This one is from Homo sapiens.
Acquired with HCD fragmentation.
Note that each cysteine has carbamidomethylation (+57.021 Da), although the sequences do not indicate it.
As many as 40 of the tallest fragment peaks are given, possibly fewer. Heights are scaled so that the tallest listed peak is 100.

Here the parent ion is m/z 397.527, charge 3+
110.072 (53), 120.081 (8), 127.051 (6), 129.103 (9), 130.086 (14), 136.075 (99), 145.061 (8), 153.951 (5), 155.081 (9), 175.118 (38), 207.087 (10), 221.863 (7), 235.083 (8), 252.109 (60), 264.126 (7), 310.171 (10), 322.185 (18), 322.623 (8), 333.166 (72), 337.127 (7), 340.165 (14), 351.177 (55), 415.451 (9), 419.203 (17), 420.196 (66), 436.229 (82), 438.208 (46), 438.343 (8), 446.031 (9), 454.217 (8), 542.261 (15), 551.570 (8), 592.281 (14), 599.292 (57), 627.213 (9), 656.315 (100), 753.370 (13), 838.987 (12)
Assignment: HNVSPGYNFR
Conf.: 0.99
PTMs: none; Molecular formula: C53H75N17O15; Theoretical neutral mass: 1189.5629 Da; Bonds covered: 8 of 9; Precursor neutral mass: 1189.559 Da; Order not shown by the fragments: H1-N2
Labelled peaks:
110.072  H immonium
120.081  F immonium
136.075  Y immonium
155.081  int(PG)
175.118  y1
235.083  b2-NH3
252.109  b2
322.185  y2
333.166  b3-H2O
351.177  b3
419.203  y3-NH3
420.196  b4-H2O
436.229  y3
438.208  b4
592.281  b6
599.292  y4
656.315  y5
753.370  y6